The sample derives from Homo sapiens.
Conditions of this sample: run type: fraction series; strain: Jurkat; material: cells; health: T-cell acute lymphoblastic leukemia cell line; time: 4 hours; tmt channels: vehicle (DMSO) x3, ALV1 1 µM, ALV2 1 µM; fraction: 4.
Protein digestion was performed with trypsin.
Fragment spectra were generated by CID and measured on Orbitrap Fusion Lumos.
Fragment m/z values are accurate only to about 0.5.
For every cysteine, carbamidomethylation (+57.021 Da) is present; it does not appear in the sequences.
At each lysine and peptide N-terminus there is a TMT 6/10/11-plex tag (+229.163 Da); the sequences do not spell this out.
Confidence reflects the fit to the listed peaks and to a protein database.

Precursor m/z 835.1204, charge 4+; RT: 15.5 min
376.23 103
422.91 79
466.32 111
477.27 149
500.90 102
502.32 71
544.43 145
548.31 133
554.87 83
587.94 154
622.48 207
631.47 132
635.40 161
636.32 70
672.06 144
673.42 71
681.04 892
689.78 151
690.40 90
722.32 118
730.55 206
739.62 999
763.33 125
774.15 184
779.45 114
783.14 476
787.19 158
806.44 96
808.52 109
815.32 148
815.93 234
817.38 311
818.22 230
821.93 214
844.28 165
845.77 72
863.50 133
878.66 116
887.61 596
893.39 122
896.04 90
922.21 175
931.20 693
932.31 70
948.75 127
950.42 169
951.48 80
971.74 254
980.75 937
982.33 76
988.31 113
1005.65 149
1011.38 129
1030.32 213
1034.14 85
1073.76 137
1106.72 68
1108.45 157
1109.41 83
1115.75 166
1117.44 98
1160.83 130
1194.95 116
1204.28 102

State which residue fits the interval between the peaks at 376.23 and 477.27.
A gap of 101.04 fits threonine (T), residue mass 101.05.

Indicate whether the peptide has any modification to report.
Negative.

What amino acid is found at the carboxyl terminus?
The residue is arginine (R).

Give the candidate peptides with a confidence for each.
GSQGGGGGGSSSSSVVSSGGDEGYGTGGGGSSATSGGR
Reliability: 99%

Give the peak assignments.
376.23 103 y(4)
422.91 79 b(9)(2+)
466.32 111 ?
477.27 149 y(5)
500.90 102 ?
502.32 71 b(3)
544.43 145 ?
548.31 133 y(6)
554.87 83 y(14)(2+)
587.94 154 ?
622.48 207 ?
631.47 132 ?
635.40 161 y(7)
636.32 70 ?
672.06 144 ?
673.42 71 b(6)
681.04 892 ?
689.78 151 ?
690.40 90 ?
722.32 118 y(8)
730.55 206 ?
739.62 999 b(16)(2+)
763.33 125 ?
774.15 184 ?
779.45 114 y(9)
783.14 476 b(17)(2+)
787.19 158 b(8) or y(18)(2+)
806.44 96 ?
808.52 109 ?
815.32 148 y(19)(2+)
815.93 234 ?
817.38 311 ?
818.22 230 ?
821.93 214 ?
844.28 165 b(9) or y(20)(2+)
845.77 72 b(19)-H2O(2+)
863.50 133 ?
878.66 116 ?
887.61 596 y(21)(2+)
893.39 122 y(11)
896.04 90 ?
922.21 175 ?
931.20 693 y(22)(2+)
932.31 70 ?
948.75 127 ?
950.42 169 y(12)
951.48 80 y(12) isotope
971.74 254 ?
980.75 937 y(23)(2+)
982.33 76 ?
988.31 113 ?
1005.65 149 b(22)(2+)
1011.38 129 ?
1030.32 213 y(24)(2+)
1034.14 85 b(23)(2+)
1073.76 137 y(25)(2+)
1106.72 68 b(24)-H2O(2+)
1108.45 157 y(14)
1109.41 83 y(14) isotope
1115.75 166 b(24)(2+)
1117.44 98 y(26)(2+)
1160.83 130 y(27)(2+)
1194.95 116 b(26)(2+) or y(28)-H2O(2+)
1204.28 102 y(28)(2+)

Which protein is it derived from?
Zinc finger protein AEBP2 (AEBP2, Q6ZN18), residues 166 to 203.

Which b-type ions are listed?
b3, b6, b9, b16, b17, b22, b23 and b24.

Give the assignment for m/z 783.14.
m/z 783.14 represents b(17)(2+), namely the first 17 residues (GSQGGGGGGSSSSSVVS), charge 2+.